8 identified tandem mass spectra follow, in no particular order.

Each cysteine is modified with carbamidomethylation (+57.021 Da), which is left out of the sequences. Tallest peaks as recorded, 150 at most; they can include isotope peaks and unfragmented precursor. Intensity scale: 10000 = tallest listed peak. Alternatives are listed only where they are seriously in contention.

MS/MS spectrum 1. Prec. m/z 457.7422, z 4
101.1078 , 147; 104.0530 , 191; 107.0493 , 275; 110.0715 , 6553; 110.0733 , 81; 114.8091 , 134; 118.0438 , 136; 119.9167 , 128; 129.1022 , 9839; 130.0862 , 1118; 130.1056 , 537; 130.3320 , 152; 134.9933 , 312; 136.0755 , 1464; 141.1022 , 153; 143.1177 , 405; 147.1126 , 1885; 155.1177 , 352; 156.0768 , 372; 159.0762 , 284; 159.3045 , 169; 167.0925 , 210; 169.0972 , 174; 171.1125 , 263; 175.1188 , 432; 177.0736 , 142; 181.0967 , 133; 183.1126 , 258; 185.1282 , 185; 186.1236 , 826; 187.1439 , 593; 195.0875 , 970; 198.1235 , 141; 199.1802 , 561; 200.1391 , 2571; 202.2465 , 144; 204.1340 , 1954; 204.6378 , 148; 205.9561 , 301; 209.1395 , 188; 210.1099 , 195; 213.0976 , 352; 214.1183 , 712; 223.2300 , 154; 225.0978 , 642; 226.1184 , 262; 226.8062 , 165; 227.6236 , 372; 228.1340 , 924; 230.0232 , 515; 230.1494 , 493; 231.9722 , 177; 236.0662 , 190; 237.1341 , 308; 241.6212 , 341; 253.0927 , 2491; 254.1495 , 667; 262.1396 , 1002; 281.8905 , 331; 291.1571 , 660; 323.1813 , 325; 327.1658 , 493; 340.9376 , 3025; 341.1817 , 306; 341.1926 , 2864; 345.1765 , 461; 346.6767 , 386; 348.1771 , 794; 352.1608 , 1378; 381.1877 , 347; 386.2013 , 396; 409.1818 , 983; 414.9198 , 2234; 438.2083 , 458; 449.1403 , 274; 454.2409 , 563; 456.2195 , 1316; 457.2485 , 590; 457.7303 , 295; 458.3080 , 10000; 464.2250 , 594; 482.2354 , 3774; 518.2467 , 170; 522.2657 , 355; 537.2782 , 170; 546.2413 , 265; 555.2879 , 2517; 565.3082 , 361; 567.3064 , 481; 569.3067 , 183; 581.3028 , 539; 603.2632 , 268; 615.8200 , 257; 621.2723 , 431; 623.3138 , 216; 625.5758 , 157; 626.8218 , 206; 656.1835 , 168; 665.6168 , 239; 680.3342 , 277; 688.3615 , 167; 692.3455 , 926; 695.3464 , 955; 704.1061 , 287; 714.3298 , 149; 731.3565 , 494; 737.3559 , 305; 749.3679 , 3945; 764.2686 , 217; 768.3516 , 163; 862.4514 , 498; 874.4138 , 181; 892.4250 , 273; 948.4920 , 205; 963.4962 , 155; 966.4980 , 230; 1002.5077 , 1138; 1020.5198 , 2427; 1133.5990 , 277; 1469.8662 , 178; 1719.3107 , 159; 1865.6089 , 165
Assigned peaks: 101.1078 (Imm-K) | 110.0715 (Imm-H) | 129.1022 (y1-H2O) | 130.0862 (y1-NH3) | 130.1056 (y1-H2O 13C) | 143.1177 (int. IG-CO) | 147.1126 (y1) | 159.0762 (int. GT) | 167.0925 (int. GH-CO) | 171.1125 (int. IG) | 186.1236 (y2-H2O) | 195.0875 (int. GH) | 200.1391 (int. NI-CO) | 204.1340 (y2) | 209.1395 (int. HV-CO) | 214.1183 (int. VN) | 225.0978 (int. DH-CO) | 228.1340 (int. NI) | 230.1494 (b2) | 237.1341 (int. HV) | 241.6212 (b4(2+)) | 253.0927 (int. DH) | 291.1571 (b5(2+)) | 323.1813 (y3-H2O) | 327.1658 (b3-H2O) | 341.1926 (y3) | 345.1765 (b3) | 346.6767 (y6(2+)) | 348.1771 (b6(2+)) | 352.1608 (int. DHV) | 381.1877 (int. KDH) | 386.2013 (int. NIGT) | 409.1818 (int. GHVD) | 438.2083 (y4-H2O) | 454.2409 (a4) | 464.2250 (b4-H2O) | 482.2354 (b4) | 537.2782 (y5-H2O) | 555.2879 (y5) | 567.3064 (y11(2+)) | 581.3028 (b5) | 615.8200 (y12-NH3(2+)) | 692.3455 (y6) | 695.3464 (b6) | 731.3565 (y7-H2O) | 749.3679 (y7) | 862.4514 (y8) | 948.4920 (b9-H2O) | 963.4962 (y9) | 966.4980 (b9) | 1002.5077 (y10-H2O) | 1020.5198 (y10) | 1133.5990 (y11)
Match: TKDHVNIGTIGHVDHGK - very high
Monoisotopic mass: 1826.9387 Da
Mass error: +0.5 ppm
Intensity explained: 64%
Backbone bonds with an ion: 14 of 16

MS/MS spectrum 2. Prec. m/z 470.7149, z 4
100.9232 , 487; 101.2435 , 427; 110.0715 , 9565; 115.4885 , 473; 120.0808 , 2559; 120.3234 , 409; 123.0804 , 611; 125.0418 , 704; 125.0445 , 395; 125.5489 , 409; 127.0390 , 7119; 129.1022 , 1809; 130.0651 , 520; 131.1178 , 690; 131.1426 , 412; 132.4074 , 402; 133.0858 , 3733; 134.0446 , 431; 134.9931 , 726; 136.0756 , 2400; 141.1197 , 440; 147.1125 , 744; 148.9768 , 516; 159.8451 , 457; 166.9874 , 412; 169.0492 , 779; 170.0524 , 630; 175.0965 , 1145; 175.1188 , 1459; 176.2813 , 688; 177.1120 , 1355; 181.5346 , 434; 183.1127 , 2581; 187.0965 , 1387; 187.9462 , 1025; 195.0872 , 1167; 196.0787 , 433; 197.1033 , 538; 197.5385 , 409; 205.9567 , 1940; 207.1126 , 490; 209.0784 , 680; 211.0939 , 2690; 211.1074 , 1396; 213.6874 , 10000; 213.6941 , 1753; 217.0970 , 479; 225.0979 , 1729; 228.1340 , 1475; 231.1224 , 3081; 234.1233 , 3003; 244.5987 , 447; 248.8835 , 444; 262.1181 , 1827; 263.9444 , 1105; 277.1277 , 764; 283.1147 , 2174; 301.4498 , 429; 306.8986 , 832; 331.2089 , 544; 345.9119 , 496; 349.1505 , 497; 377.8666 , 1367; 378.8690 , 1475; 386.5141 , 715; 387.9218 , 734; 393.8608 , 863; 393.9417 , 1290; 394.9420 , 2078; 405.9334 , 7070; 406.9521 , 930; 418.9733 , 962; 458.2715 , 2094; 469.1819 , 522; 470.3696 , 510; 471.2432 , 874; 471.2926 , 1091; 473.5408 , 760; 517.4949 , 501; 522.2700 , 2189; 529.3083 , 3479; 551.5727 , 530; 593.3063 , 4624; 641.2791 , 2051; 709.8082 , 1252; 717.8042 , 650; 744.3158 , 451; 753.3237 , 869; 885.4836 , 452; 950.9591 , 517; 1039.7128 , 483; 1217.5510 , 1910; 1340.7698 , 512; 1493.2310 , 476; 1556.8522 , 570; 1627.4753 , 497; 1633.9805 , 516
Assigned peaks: 110.0715 (Imm-H) | 120.0808 (Imm-F) | 136.0756 (Imm-Y) | 175.1188 (y1) | 211.1074 (b2-NH3) | 228.1340 (b2) | 349.1505 (int. NFS) | 458.2715 (y4-CH4SO) | 473.5408 (y12(3+)) | 522.2700 (y4) | 529.3083 (y5-CH4SO) | 551.5727 (y14(3+)) | 593.3063 (y5) | 641.2791 (y11(2+)) | 709.8082 (y12(2+)) | 744.3158 (y13-H2O(2+)) | 753.3237 (y13(2+)) | 1217.5510 (y11-CH4SO)
Match: LNFSHGSYEDHATM[Oxidation]VR - high
Monoisotopic mass: 1878.8319 Da
Mass error: -0.7 ppm
Intensity explained: 29%
Backbone bonds with an ion: 7 of 15

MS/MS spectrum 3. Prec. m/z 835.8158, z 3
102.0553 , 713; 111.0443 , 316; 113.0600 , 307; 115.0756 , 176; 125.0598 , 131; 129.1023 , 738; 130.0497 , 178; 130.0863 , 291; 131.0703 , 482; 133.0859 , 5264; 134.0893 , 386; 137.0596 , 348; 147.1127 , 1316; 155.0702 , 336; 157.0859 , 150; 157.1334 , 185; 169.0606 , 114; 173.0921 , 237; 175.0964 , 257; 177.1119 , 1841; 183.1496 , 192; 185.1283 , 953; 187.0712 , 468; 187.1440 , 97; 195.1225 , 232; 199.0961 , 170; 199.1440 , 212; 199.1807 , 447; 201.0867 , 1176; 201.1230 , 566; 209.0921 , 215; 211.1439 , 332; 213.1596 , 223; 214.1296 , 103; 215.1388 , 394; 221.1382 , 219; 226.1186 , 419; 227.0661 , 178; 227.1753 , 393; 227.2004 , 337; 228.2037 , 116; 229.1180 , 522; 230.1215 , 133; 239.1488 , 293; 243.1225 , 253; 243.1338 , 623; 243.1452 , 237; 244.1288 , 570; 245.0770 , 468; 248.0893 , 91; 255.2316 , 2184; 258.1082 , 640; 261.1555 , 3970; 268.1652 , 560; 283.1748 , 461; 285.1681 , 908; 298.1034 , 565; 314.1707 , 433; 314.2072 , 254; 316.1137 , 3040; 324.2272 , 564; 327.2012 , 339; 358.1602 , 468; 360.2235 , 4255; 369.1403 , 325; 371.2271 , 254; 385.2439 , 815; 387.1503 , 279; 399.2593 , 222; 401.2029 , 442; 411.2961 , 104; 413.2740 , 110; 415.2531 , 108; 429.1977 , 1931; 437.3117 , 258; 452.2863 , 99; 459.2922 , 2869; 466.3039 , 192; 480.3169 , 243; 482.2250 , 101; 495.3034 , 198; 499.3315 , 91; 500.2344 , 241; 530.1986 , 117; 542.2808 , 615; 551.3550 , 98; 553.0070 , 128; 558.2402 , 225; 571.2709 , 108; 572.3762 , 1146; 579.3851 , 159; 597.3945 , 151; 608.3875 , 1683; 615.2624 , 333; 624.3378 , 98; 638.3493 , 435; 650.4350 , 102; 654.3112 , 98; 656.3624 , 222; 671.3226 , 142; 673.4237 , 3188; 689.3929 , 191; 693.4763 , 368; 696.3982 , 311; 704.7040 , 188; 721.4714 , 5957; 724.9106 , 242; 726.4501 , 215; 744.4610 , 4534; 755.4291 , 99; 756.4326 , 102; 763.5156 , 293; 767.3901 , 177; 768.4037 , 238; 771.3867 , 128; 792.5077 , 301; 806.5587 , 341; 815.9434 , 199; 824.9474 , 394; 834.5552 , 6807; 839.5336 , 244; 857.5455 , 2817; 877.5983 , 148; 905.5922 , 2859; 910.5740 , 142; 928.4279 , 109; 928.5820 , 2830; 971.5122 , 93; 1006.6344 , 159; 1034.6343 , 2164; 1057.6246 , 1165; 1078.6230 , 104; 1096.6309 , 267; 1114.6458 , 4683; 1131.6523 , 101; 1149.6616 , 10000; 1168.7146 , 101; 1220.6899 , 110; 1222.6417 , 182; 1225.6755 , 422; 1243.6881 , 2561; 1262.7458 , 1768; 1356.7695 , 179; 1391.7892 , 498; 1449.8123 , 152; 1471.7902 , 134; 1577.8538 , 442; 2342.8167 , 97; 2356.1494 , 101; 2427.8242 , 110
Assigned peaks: 102.0553 (Imm-E) | 129.1023 (y1-H2O) | 130.0863 (y1-NH3) | 147.1127 (y1) | 157.1334 (int. IA-CO) | 169.0606 (int. EG-H2O) | 173.0921 (int. AT) | 183.1496 (int. PL-CO) | 185.1283 (int. IA) | 187.0712 (int. EG) | 187.1440 (int. TL-CO) | 199.1440 (int. VV) | 199.1807 (int. LL-CO) | 201.0867 (int. AE) | 201.1230 (int. DI-CO) | 211.1439 (int. PL) | 213.1596 (int. LV) | 214.1296 (int. GR) | 215.1388 (int. TL) | 227.0661 (int. ED-H2O) | 227.1753 (int. LL) | 229.1180 (int. DI) | 230.1215 (int. DI 13C) | 239.1488 (b5-H2O(2+)) | 243.1338 (int. IE) | 243.1452 (y2-H2O) | 244.1288 (y2-NH3) | 245.0770 (int. ED) | 258.1082 (int. GEA) | 261.1555 (y2) | 285.1681 (b3) | 298.1034 (int. AED-H2O) | 314.1707 (int. IAE) | 314.2072 (int. TLV) | 316.1137 (int. AED) | 324.2272 (int. PLL) | 358.1602 (int. EDI) | 360.2235 (y3) | 385.2439 (int. ATLV) | 387.1503 (int. EGEA) | 399.2593 (int. LATL) | 411.2961 (int. LIIA) | 413.2740 (int. TLVV) | 429.1977 (int. IAED) | 437.3117 (int. PLLI) | 459.2922 (y4) | 495.3034 (b5) | 572.3762 (y5) | 608.3875 (b6) | 673.4237 (y6) | 693.4763 (a7) | 696.3982 (b13(2+)) | 721.4714 (b7) | 724.9106 (b14(2+)) | 726.4501 (y7-H2O) | 744.4610 (y7) | 815.9434 (b16-H2O(2+)) | 824.9474 (b16(2+)) | 839.5336 (y8-H2O) | 857.5455 (y8) | 877.5983 (a9) | 905.5922 (b9) | 910.5740 (y9-H2O) | 928.5820 (y9) | 1006.6344 (a10) | 1034.6343 (b10) | 1057.6246 (y10) | 1096.6309 (y11-H2O) | 1114.6458 (y11) | 1131.6523 (b11-H2O) | 1149.6616 (b11) | 1225.6755 (y12-H2O) | 1243.6881 (y12) | 1262.7458 (b12) | 1356.7695 (y13) | 1391.7892 (b13) | 1471.7902 (y14) | 1577.8538 (b15)
Match: AGRPLLIIAEDIEGEALATLVVNK - very high
Monoisotopic mass: 2504.4214 Da
Mass error: +1.7 ppm
Intensity explained: 74%
Backbone bonds with an ion: 19 of 23

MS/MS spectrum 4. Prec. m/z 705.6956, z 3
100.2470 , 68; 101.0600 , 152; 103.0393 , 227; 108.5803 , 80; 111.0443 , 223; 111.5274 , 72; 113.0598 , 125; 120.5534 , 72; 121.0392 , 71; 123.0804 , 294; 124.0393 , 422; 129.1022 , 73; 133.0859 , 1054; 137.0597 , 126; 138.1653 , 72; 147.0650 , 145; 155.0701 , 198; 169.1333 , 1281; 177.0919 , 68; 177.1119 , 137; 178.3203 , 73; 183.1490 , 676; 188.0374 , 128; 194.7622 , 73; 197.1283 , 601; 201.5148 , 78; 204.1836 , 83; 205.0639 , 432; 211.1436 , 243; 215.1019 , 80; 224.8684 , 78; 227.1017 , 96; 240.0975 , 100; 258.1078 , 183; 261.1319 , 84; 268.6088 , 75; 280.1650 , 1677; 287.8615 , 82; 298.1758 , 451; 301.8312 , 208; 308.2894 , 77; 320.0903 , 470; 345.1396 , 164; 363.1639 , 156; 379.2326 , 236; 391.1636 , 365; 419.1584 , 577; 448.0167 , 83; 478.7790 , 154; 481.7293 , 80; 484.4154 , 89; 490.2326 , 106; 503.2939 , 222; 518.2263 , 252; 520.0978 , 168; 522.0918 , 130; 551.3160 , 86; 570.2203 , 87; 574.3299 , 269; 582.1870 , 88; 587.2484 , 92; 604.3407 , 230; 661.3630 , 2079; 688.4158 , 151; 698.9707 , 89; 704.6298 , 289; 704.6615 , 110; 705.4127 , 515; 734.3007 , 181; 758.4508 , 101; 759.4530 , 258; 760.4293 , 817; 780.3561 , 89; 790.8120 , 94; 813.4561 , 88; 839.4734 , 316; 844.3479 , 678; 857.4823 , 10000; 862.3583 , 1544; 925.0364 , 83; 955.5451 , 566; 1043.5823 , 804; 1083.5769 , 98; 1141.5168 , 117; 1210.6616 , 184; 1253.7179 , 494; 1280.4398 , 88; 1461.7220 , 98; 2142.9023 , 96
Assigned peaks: 169.1333 (int. VP-CO) | 183.1490 (int. PI-CO) | 197.1283 (int. VP) | 205.0639 (b2) | 211.1436 (int. PI) | 215.1019 (int. DV) | 280.1650 (int. PIS-H2O) | 298.1758 (int. PIS) | 320.0903 (b3) | 345.1396 (int. DTGA) | 391.1636 (a4) | 419.1584 (b4) | 478.7790 (y10(2+)) | 490.2326 (a5) | 503.2939 (y5) | 518.2263 (b5) | 604.3407 (y6) | 661.3630 (y7) | 734.3007 (b7) | 760.4293 (y8) | 839.4734 (y9-H2O) | 844.3479 (b9-H2O) | 857.4823 (y9) | 862.3583 (b9) | 1043.5823 (y11) | 1141.5168 (b12-H2O) | 1253.7179 (y13)
Match: GM[Oxidation]DVVDTGAPISVPVGTGTLGR - very high
Monoisotopic mass: 2114.0678 Da
Mass error: -1.3 ppm
Intensity explained: 72%
Backbone bonds with an ion: 13 of 21

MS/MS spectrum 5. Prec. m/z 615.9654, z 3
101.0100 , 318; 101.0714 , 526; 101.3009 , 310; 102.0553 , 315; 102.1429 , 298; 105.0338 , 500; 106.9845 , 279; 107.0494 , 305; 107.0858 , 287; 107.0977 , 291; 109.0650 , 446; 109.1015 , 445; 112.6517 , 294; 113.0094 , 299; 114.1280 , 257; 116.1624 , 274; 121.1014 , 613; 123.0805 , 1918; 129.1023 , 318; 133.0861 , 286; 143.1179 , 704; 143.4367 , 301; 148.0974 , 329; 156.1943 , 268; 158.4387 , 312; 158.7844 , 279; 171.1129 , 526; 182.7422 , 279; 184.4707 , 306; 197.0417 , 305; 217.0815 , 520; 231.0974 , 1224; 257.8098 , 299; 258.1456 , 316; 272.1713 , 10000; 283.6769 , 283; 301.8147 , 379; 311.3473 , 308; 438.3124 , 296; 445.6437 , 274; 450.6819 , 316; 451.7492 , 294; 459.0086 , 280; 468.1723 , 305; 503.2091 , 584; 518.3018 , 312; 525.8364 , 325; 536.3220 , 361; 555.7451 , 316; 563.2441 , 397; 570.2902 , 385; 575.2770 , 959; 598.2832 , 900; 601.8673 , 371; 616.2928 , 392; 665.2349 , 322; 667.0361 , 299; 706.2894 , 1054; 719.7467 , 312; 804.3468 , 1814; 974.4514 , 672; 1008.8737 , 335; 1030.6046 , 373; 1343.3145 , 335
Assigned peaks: 101.0714 (Imm-Q) | 102.0553 (Imm-E) | 217.0815 (b2) | 272.1713 (y2) | 575.2770 (y5) | 804.3468 (y7) | 974.4514 (y9)
Match: TDSQLEVVGINDTSDPR - high
Monoisotopic mass: 1844.8752 Da
Mass error: -0.4 ppm
Intensity explained: 39%
Backbone bonds with an ion: 5 of 16

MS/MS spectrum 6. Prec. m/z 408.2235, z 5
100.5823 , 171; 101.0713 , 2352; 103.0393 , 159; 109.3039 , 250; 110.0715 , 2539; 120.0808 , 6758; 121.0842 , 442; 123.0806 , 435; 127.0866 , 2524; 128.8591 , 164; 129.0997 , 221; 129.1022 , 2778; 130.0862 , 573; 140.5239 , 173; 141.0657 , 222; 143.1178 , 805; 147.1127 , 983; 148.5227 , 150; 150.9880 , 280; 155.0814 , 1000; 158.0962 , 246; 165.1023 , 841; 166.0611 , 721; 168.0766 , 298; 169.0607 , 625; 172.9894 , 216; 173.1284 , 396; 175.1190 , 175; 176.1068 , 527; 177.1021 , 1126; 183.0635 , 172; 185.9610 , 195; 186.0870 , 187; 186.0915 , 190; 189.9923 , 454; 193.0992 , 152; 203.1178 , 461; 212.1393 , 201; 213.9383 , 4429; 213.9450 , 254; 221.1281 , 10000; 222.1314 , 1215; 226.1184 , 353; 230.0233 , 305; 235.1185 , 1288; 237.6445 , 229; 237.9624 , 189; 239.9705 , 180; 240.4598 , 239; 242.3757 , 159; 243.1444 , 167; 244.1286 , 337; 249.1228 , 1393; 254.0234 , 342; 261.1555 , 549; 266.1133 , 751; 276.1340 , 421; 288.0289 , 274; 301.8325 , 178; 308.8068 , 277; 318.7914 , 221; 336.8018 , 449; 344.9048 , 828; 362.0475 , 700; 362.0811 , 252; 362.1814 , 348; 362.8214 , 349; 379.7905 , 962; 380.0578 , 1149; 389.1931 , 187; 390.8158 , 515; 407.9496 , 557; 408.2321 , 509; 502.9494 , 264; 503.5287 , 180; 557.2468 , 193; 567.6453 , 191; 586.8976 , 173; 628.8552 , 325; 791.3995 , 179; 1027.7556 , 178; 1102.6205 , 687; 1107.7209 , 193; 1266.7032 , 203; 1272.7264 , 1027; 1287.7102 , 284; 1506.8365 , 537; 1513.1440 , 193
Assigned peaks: 101.0713 (Imm-Q) | 110.0715 (Imm-H) | 120.0808 (Imm-F) | 121.0842 (Imm-F 13C) | 127.0866 (int. GP-CO) | 129.1022 (y1-H2O) | 130.0862 (y1-NH3) | 147.1127 (y1) | 155.0814 (int. GP) | 186.0870 (int. QG) | 221.1281 (a2) | 222.1314 (a2 13C) | 235.1185 (int. PH) | 243.1444 (y2-H2O) | 244.1286 (y2-NH3) | 249.1228 (b2) | 261.1555 (y2) | 276.1340 (int. FQ) | 389.1931 (int. GPPH) | 502.9494 (y13(3+)) | 1102.6205 (y9) | 1272.7264 (y11) | 1506.8365 (y13)
Match: TFQGPPHGITVERDKLNK - high
Monoisotopic mass: 2036.0803 Da
Mass error: +0.4 ppm
Intensity explained: 58%
Backbone bonds with an ion: 6 of 17

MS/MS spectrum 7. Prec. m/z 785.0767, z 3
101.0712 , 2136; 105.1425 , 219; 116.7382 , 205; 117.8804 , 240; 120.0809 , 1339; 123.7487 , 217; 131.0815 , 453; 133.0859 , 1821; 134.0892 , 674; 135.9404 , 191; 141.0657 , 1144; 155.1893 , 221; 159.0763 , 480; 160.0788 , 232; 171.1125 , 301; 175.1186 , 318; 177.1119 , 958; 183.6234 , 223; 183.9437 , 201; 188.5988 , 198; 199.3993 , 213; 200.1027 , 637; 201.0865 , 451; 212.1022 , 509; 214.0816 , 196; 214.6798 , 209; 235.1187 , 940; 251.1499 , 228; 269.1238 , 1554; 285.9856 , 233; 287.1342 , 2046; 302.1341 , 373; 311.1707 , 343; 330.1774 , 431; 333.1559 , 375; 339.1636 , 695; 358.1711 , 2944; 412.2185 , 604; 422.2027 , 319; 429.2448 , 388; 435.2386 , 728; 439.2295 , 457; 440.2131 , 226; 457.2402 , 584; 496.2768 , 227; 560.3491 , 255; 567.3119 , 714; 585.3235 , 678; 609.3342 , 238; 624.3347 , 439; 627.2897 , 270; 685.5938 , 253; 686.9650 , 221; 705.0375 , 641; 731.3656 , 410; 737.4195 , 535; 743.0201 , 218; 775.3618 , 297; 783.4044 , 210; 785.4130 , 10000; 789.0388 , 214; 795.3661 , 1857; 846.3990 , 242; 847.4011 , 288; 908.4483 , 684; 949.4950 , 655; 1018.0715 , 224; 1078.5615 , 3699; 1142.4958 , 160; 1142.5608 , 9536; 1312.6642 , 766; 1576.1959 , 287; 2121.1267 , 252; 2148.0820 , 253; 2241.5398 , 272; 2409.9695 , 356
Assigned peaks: 101.0712 (Imm-Q) | 131.0815 (a2) | 141.0657 (b2-H2O) | 159.0763 (b2) | 171.1125 (int. AV) | 175.1186 (y1) | 200.1027 (int. QA) | 201.0865 (int. AE) | 235.1187 (int. PH) | 251.1499 (int. HI) | 269.1238 (b3-H2O) | 287.1342 (b3) | 302.1341 (int. AET) | 330.1774 (a4) | 358.1711 (b4) | 429.2448 (a5) | 435.2386 (y3) | 439.2295 (b5-H2O) | 440.2131 (b5-NH3) | 457.2402 (b5) | 609.3342 (b7-H2O) | 731.3656 (y7-CH4SO) | 795.3661 (y7) | 908.4483 (y8) | 1078.5615 (y10-CH4SO) | 1142.5608 (y10) | 1312.6642 (y12)
Match: GTQAVGLAETLGIPHISTGDM[Oxidation]LR - high
Monoisotopic mass: 2352.2107 Da
Mass error: -1.1 ppm
Intensity explained: 54%
Backbone bonds with an ion: 10 of 22

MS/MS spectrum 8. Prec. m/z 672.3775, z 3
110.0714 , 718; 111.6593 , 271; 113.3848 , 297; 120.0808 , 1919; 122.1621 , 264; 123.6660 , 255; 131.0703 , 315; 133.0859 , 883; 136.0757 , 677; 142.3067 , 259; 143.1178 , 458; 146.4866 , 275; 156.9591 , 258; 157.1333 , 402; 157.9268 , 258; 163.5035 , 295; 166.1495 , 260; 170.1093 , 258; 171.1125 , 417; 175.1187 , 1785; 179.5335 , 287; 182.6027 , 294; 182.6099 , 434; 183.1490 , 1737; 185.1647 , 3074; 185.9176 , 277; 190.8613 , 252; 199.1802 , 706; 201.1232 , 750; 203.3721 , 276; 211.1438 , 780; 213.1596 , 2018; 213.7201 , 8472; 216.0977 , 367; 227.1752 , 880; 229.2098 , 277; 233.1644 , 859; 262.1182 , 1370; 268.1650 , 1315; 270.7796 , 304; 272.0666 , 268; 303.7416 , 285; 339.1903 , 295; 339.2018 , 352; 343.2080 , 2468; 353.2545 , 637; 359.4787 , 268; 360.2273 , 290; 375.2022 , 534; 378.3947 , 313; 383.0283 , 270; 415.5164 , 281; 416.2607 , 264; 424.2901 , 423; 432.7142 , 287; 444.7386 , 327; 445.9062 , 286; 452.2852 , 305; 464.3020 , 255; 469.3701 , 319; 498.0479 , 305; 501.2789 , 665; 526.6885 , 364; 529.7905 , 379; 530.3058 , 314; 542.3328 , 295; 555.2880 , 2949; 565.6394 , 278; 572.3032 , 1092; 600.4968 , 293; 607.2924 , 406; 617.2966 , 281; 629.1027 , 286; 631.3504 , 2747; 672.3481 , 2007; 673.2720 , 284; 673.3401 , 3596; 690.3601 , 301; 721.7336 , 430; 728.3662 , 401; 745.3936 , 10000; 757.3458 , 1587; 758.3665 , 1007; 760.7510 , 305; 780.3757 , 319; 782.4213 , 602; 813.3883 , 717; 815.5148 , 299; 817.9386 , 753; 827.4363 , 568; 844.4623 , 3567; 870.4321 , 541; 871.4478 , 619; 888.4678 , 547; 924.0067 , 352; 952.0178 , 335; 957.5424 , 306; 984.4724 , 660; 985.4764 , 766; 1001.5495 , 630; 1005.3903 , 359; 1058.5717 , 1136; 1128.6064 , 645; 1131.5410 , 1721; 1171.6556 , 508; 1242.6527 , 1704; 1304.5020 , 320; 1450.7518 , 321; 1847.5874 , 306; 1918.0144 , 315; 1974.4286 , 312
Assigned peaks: 110.0714 (Imm-H) | 143.1178 (a2) | 171.1125 (b2) | 175.1187 (y1) | 268.1650 (b3) | 339.2018 (int. GPLA) | 416.2607 (y3) | 424.2901 (a5) | 452.2852 (b5) | 529.7905 (b11(2+)) | 530.3058 (y4) | 631.3504 (y5) | 690.3601 (y12(2+)) | 728.3662 (y6-NH3) | 745.3936 (y6) | 782.4213 (y14(2+)) | 817.9386 (y15(2+)) | 827.4363 (y7-NH3) | 844.4623 (y7) | 957.5424 (y8) | 1058.5717 (b11) | 1128.6064 (y10) | 1171.6556 (b12) | 1242.6527 (y11) | 1450.7518 (y13)
Match: LGPLALAHNGNLVNTNQLR - very high
Monoisotopic mass: 2014.1072 Da
Mass error: +1.7 ppm
Intensity explained: 32%
Backbone bonds with an ion: 15 of 18

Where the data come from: Sample source (organism): Synechocystis sp. PCC 6803. Proteins were proteolysed with trypsin. The spectra were recorded on Q Exactive HF. Charge deconvolution was applied to those fragments whose charge was readable.